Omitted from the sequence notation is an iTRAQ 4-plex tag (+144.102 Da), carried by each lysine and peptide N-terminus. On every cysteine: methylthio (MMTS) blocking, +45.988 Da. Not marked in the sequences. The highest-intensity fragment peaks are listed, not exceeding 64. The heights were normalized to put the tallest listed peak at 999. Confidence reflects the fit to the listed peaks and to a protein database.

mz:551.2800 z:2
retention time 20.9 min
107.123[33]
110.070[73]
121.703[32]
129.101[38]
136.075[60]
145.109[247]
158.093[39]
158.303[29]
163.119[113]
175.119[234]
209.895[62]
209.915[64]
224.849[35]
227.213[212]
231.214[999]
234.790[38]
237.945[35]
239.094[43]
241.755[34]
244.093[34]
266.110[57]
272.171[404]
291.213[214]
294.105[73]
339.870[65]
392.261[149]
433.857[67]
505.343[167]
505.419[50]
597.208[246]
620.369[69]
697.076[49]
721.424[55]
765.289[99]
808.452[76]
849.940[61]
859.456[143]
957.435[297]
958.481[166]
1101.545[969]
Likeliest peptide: CSTDITK (near certain)
PTMs: only the fixed ones
Elemental formula: C39[13C]6H80N10[15N]2O15S2
Error: +0.4 ppm
Matched intensity: 39%
Backbone bonds with an ion: 6 of 6
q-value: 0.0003
Measured neutral mass: 1100.545 Da
Residues the ladder does not order: none
Peak labels: y1 = 291.213, y2 = 392.261, y3 = 505.343, y4 = 620.369, y5 = 721.424, y6 = 808.452, b1 = 294.105, b4 = 597.208, a1 = 266.110, precursor = 1101.545, tag ion = 145.109

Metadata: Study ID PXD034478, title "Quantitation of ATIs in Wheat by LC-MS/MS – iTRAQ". Species listed for the study: Triticum aestivum and Triticum turgidum subsp. durum. Experimental condition: material: wholemeal flour (grain); extract: total extractable protein (50% 1-propanol, Tris-HCl, DTT), tryptic peptides; itraq mix: control cultivar (114, 116) and ATI-silenced line (115, 117). Proteolytic enzyme: trypsin. The instrument was Q Exactive HF.